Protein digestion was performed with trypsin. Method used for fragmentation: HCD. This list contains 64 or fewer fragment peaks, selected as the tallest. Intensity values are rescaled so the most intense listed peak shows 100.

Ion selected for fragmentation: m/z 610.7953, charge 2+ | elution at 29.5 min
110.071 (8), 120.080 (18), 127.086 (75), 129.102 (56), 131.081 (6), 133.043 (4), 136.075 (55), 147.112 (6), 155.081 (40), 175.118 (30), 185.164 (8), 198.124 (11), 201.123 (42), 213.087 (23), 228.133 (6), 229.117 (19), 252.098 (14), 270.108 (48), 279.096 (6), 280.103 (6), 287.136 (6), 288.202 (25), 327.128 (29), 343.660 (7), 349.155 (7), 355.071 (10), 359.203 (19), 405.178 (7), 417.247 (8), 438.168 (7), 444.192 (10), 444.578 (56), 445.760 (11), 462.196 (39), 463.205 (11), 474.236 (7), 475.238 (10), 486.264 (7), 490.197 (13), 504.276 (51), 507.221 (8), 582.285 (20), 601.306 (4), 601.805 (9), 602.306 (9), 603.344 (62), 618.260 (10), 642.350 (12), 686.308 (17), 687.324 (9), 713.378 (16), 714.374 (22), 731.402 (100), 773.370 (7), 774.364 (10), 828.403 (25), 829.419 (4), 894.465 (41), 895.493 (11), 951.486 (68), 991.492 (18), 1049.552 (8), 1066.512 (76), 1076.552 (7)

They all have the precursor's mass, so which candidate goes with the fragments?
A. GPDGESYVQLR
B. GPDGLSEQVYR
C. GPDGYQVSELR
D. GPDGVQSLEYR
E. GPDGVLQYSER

Option: C; peptide: GPDGYQVSELR. b and y ions that find a matching peak: 9 for A, 8 for B, 14 for C, 8 for D and 8 for E.

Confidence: very strong, 99%
Explained peaks: {"y1": 175.12, "y2": 288.20, "y3": 417.25, "y4": 504.28, "y5": 603.34, "y6": 731.40, "y7": 894.47, "y8": 951.49, "y9": 1066.51, "y10 2+": 582.29, "b2": 155.08, "b3": 270.11, "b4": 327.13, "b5": 490.20, "y4-H2O": 486.26, "y6-NH3": 714.37, "b3-H2O": 252.10, "a2": 127.09, "a5": 462.20, "internal PD": 213.09, "internal QV": 228.13, "Imm-Y": 136.08}